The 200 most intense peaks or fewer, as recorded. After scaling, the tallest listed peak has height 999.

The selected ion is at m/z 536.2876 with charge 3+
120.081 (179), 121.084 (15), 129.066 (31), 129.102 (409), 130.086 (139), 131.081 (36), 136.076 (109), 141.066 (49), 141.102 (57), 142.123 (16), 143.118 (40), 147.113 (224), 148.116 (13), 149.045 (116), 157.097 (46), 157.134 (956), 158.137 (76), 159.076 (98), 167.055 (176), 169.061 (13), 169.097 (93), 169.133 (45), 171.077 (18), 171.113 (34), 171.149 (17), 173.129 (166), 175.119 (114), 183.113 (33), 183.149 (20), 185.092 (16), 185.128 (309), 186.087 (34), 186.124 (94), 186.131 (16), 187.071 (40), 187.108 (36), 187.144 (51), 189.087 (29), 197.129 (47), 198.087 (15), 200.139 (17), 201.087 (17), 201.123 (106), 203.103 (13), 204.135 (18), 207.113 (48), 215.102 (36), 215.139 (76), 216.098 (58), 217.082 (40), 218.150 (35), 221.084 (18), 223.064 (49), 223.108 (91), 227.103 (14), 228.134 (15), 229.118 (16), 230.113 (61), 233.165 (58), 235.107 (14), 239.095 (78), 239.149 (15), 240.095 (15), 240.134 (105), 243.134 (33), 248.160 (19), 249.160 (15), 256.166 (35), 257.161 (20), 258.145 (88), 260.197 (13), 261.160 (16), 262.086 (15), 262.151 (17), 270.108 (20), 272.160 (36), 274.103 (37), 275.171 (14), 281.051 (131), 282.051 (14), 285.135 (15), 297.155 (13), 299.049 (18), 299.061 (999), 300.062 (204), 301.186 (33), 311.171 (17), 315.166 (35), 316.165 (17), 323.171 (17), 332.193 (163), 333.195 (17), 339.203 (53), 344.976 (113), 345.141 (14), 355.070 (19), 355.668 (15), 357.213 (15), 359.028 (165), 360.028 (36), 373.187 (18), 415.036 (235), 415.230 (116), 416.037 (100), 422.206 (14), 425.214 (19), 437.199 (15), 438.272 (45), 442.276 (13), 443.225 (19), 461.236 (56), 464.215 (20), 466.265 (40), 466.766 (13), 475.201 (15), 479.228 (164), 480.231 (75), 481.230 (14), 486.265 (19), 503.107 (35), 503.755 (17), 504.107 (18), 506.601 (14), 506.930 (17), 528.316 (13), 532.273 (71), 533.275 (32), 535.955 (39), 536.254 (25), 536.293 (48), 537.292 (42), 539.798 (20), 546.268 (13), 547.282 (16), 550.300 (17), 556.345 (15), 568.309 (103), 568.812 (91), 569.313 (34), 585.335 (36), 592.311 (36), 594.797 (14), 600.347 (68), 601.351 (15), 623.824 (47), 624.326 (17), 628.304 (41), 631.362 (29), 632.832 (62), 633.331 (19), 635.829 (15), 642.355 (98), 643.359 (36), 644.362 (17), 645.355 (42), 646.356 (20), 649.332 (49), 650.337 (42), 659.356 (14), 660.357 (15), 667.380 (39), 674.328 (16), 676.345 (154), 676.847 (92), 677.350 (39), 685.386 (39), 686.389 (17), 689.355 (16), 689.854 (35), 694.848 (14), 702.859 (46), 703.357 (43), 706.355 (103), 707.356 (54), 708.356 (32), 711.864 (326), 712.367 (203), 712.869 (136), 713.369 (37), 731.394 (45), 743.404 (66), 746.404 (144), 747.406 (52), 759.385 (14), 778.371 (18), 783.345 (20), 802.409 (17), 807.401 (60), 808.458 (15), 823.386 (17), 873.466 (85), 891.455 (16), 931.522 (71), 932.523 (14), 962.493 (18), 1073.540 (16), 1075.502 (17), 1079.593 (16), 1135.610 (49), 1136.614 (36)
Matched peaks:
a2: 157.13
y1-H2O: 129.10
y13^2: 711.86
b2: 185.13
y1: 147.11
y13^2 M+1: 712.37
imm. F: 120.08
y3: 332.19
y12^2: 676.35
y7: 746.40
y1-NH3: 130.09
y13^2 M+2: 712.87
y10^2: 568.31
y12^2 M+1: 676.85
y10^2 M+1: 568.81
y2-NH3: 258.15
a2 M+1: 158.14
y8: 931.52
y5: 532.27
y11^2: 632.83
y4: 461.24
y7 M+1: 747.41
y10: 1135.61
y11-H2O^2: 623.82
y13-H2O^2: 702.86
y13-H2O^2 M+1: 703.36
y6: 645.36
y8^2: 466.27
y12^2 M+2: 677.35
internal-SEG: 274.10
y13^2 M+3: 713.37
internal-IAS: 272.16
y10 M+1: 1136.61
b3: 256.17
y3-NH3: 315.17
y10^2 M+2: 569.31
y5 M+1: 533.28
y2-H2O: 257.16
y9^2: 539.80
y6 M+1: 646.36
y11^2 M+1: 633.33
y4-H2O: 443.23
b9: 962.49
y3 M+1: 333.20
y11-H2O^2 M+1: 624.33
b2 M+1: 186.13
imm. F M+1: 121.08
internal-ASEG: 345.14
y8 M+1: 932.52
y2: 275.17
y1 M+1: 148.12
y8^2 M+1: 466.77
Suggested sequence: AIASEGFK(+57.02)TLAEGQK 90%
PTMs: carbamidomethylation on K8 | Monoisotopic mass: 1605.8362 Da | Explained intensity: 40% | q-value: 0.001 | From protein: Cold shock-like protein CspG (cspG, B6ESU0) | Protein positions: 35-49 | Precursor neutral mass: 1605.841 Da | Order not fixed by the main ion series: A1-I2

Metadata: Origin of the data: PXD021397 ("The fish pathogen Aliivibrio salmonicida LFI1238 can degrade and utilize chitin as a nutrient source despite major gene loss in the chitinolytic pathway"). Origin (species): Aliivibrio salmonicida LFI1238. Peptides were generated by digestion with trypsin. The instrument in this experiment was Q Exactive; ions were fragmented by HCD.